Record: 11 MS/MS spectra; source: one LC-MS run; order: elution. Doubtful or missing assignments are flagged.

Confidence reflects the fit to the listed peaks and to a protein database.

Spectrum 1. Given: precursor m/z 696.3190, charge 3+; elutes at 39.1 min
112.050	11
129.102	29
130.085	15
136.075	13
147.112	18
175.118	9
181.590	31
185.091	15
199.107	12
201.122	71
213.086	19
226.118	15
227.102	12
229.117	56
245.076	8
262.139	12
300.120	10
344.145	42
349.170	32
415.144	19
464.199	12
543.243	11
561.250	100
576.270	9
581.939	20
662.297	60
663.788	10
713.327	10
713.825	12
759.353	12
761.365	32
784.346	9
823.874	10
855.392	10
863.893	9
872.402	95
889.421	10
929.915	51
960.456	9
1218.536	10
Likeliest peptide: VEDPEGNKEEAQVTPDSDK - 99%
Bond coverage: 14 of 18
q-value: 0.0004
Cleavage: one end was not made by the enzyme
Identified fragments:
561.250,y(5)
872.402,y(16)++
201.122,a(2)
662.297,y(6)
229.117,b(2)
929.915,y(17)++
344.145,b(3)
349.170,y(3)
761.365,y(7)
129.102,y(1)-H2O
581.939,y(16)+++
213.086,internal-DP
415.144,internal-PDSD
147.112,y(1)
130.085,y(1)-NH3
185.091,internal-DP-CO
464.199,y(4)
759.353,y(14)++
262.139,y(2)
199.107,internal-TP
713.825,b(13)++ 13C
227.102,internal-PE
543.243,y(5)-H2O
823.874,y(15)++
300.120,internal-PDS
713.327,b(13)++
889.421,y(8)
663.788,b(12)++
1218.536,y(11)
863.893,y(16)-NH3++
960.456,y(9)
245.076,internal-ED

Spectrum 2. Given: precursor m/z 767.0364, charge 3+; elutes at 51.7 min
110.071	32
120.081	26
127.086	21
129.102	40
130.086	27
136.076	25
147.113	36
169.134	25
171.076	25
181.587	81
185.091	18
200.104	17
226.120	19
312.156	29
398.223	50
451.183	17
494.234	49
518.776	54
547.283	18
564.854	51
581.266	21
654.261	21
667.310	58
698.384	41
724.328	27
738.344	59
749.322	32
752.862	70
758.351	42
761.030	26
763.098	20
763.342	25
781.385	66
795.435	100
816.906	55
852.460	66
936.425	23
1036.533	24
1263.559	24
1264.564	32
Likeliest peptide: GEGGPP[+15.9949]GVAGPP[+15.9949]GGSGP[+15.9949]AGPP[+15.9949]GPQGVK - 30% / none of these - 70%
Identified fragments:
795.435,y(8)
781.385,y(18)++
852.460,y(9)
738.344,b(9)
667.310,b(8)
816.906,y(19)++
518.776,y(11)++
398.223,y(8)++
698.384,y(7)
129.102,y(1)-H2O
147.113,y(1)
1264.564,b(16) 13C
130.086,y(1)-NH3
761.030,precursor-H2O+++
171.076,internal-P[+15.9949]G
1263.559,b(16)
1036.533,y(11)
226.120,internal-PQ
547.283,y(12)++
185.091,internal-P[+15.9949]A

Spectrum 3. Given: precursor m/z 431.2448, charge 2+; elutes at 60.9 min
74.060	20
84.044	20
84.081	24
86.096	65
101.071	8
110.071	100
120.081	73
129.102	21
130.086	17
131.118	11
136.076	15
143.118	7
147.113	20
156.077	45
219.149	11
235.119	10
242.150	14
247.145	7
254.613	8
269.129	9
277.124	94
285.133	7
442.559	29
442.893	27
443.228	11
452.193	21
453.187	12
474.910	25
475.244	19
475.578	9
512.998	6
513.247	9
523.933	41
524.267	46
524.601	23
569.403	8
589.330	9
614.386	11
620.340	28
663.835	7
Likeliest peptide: no peptide assigned

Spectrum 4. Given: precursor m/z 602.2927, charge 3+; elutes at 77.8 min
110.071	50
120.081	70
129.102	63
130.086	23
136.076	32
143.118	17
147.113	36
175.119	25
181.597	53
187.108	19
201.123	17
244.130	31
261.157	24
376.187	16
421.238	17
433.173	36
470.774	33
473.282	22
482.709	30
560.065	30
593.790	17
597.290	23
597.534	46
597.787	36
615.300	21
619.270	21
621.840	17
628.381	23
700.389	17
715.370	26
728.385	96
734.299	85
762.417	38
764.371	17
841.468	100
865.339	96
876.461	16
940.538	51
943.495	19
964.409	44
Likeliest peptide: KLEDEILVMDDQN[+0.9840]NK - 90%
Bond coverage: 9 of 14
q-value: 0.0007
Identified fragments:
841.468,b(7)
728.385,b(6)
865.339,y(7)
734.299,y(6)
129.102,y(1)-H2O
940.538,b(8)
964.409,y(8)
147.113,y(1)
433.173,y(7)++
470.774,b(8)++
244.130,y(2)-NH3
482.709,y(8)++
261.157,y(2)
130.086,y(1)-NH3
597.290,b(5)-H2O
615.300,b(5)
619.270,y(5)
421.238,b(7)++
700.389,a(6)
376.187,y(3)

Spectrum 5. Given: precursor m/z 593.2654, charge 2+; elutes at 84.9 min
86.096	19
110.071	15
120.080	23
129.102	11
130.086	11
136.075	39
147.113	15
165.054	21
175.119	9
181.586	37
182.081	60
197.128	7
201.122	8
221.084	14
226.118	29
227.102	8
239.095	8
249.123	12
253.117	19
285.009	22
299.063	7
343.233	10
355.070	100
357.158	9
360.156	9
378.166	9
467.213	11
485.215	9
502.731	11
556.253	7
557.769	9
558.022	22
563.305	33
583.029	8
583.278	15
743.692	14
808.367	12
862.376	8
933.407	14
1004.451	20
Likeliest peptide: EFTPQMQAAY - 75% / none of these - 25%
Identified fragments:
182.081,y(1)
136.075,immonium Y
120.080,immonium F
1004.451,b(9)
253.117,y(2)
933.407,b(8)
249.123,a(2)
808.367,y(7)
357.158,internal-PQM
378.166,b(3)
485.215,internal-PQMQ
360.156,b(3)-H2O
862.376,b(7)
556.253,internal-PQMQA

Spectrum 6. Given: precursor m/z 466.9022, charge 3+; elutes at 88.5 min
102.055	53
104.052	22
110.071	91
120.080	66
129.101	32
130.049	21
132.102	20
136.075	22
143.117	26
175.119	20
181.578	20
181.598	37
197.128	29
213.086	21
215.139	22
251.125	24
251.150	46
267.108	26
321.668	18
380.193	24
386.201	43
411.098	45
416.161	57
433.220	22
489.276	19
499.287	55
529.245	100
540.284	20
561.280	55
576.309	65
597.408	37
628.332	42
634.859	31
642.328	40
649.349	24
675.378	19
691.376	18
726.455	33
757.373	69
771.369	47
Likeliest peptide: KQELEEILHEM - 99%
Bond coverage: 6 of 10
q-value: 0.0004
Cleavage: one end was not made by the enzyme
Identified fragments:
529.245,y(4)
110.071,immonium H
757.373,b(6)
120.080,b(2)-H2O++
416.161,y(3)
499.287,b(4)
102.055,immonium E
771.369,y(6)
251.150,internal-LH
386.201,b(3)
628.332,b(5)
642.328,y(5)
267.108,internal-HE
380.193,internal-LHE
104.052,immonium M
321.668,y(5)++

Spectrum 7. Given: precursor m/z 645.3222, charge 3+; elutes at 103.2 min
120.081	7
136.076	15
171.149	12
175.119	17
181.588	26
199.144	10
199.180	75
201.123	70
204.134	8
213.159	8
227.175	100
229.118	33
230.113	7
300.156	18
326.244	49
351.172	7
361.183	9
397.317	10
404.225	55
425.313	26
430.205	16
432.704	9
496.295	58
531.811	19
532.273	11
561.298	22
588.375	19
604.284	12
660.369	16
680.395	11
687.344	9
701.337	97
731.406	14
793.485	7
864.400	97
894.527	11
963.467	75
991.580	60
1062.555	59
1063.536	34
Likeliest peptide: DIVM[+15.9949]TQSPDSLAVSLGER - 70% / DIVMTQSP[+15.9949]DSLAVSLGER - 15%
Identified fragments (top candidate):
201.123,a(2)
229.118,b(2)
561.298,y(5)
175.119,y(1)
660.369,y(6)
731.406,y(7)
361.183,y(3)

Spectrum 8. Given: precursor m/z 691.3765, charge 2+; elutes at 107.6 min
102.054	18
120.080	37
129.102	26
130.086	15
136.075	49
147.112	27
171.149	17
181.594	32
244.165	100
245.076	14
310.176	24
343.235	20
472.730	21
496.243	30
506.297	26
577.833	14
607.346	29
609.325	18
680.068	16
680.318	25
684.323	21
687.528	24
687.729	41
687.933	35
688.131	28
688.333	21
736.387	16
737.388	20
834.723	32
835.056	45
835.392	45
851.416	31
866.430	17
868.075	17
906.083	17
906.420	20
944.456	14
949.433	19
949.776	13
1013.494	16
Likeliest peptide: VVSVLTVVHQDW - 50% / HPSTSKVNSVTPK - 5% / none of these - 45%
Identified fragments (top candidate):
684.323,y(5)
171.149,a(2)
866.430,y(7)-H2O

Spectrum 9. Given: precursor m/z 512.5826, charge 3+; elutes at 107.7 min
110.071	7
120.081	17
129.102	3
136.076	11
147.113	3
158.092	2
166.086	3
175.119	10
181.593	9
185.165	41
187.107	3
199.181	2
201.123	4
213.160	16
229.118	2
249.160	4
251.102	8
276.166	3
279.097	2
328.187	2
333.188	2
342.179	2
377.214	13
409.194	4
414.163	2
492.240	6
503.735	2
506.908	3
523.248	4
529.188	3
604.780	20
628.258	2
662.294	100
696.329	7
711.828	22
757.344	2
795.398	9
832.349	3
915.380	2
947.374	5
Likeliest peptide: LVDYLDVGFDTTR and a sodium ion in place of a proton (+21.982 Da), position not fixed by the fragments - 90%
Identified fragments:
662.294,y(11)++
185.165,a(2)
711.828,y(12)++
604.780,y(10)++
120.081,immonium F
213.160,b(2)
377.214,y(3)
136.076,immonium Y
175.119,y(1)
795.398,y(7)
251.102,internal-DY-CO
696.329,y(6)
492.240,y(4)
523.248,y(9)++
529.188,internal-DYLD[+21.9819]
276.166,y(2)
506.908,precursor-NH3+++
328.187,b(3)
158.092,y(1)-NH3
414.163,internal-YLD[+21.9819]
279.097,internal-DY
915.380,y(8)-NH3

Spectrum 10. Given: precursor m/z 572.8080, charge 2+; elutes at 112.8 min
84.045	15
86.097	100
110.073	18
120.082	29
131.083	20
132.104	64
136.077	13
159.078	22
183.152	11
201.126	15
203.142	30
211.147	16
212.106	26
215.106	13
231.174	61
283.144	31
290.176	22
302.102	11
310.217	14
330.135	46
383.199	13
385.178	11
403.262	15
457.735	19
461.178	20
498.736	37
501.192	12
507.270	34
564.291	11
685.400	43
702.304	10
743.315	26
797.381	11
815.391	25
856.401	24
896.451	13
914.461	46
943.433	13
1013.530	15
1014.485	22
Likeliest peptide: ETAVDGELVVL - 85% / none of these - 15%
Bond coverage: 4 of 10
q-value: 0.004
Cleavage: one end was not made by the enzyme
Identified fragments:
86.097,immonium L/I
132.104,y(1)
231.174,y(2)
914.461,b(9)
815.391,b(8)
1013.530,b(10)
84.045,immonium E-H2O
896.451,b(9)-H2O
383.199,b(4)-H2O
797.381,b(8)-H2O
302.102,internal-DGE
702.304,b(7)

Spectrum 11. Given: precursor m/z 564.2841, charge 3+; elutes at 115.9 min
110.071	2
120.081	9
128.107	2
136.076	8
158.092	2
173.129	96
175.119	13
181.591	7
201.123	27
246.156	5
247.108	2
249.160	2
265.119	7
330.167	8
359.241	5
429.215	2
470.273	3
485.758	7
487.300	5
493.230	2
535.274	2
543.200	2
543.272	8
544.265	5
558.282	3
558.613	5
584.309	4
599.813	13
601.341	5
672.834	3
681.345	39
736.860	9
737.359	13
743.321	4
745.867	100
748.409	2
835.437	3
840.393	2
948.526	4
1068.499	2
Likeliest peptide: SLEYLDLSFNQIAR with a sodium ion in place of a proton (+21.982 Da); the site is not settled - 90%
Identified fragments:
745.867,y(12)++
173.129,a(2)
681.345,y(11)++
201.123,b(2)
599.813,y(10)++
737.359,y(12)-NH3++
175.119,y(1)
736.860,y(12)-H2O++
120.081,immonium F
330.167,b(3)
543.272,y(9)++
136.076,immonium Y
601.341,y(5)
359.241,y(3)
558.613,precursor-NH3+++
487.300,y(4)
246.156,y(2)
743.321,b(6)
948.526,y(8)
672.834,y(11)-NH3++
558.282,precursor-H2O+++
835.437,y(7)
470.273,y(4)-NH3
748.409,y(6)
535.274,y(13)+++
158.092,y(1)-NH3
493.230,b(4)

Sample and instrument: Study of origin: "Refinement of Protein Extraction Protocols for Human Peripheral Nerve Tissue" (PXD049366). Organism: Homo sapiens. Sample conditions: material: sural nerve tissue, fresh frozen; extract: RIPA buffer then 8 M urea, Bullet Blender; dose: 10000 µg tissue. Digestion protease: trypsin. Mass spectrometer Orbitrap Eclipse, fragmentation HCD.